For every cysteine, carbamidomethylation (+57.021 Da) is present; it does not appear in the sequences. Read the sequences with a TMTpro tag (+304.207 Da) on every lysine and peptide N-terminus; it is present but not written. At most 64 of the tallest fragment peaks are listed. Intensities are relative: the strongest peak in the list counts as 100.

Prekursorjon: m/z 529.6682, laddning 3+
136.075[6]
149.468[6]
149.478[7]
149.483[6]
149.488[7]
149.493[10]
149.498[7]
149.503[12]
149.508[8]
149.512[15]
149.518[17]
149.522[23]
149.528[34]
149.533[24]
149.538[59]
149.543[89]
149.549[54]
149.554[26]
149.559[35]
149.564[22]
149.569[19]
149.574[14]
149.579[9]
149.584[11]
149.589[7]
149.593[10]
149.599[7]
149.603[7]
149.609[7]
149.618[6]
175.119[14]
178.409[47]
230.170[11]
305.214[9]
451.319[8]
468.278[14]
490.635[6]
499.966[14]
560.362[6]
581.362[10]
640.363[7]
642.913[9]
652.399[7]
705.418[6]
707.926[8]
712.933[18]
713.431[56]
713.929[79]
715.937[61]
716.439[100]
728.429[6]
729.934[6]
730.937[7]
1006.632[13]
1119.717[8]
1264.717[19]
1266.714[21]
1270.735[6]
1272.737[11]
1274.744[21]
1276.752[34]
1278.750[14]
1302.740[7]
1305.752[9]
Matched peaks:
136.075 imm Y
175.119 y1
305.214 cleaved tag
468.278 b1
560.362 y7++
581.362 b2
642.913 b6++
652.399 b3
1006.632 y6
1119.717 y7
Proposed sequence: YIASLKQR
P(correct): 90%
Modifications: only the fixed ones; Calculated monoisotopic mass: 1585.9801 Da; Share of listed intensity explained: 8%; Source protein: Proteasome subunit alpha type-7 (PSMA7, O14818); Location: 110-117; Protein's organism: Homo sapiens; Neutral mass: 1585.983 Da; Residues whose order the peaks leave open: S4-K6

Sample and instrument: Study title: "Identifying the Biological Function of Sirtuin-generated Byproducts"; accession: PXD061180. Taxonomy: Homo sapiens. Experimental condition: strain: HCT116; material: cell lysate; extract: soluble fraction after 48-58 °C heat gradient; multiplexed treatments: water control, O-acetyl-ADP-ribose, ADP-ribose, nicotinamide, NAD, AMP (1 mM each). Digestion: trypsin. Acquisition: HCD on Orbitrap Fusion Lumos.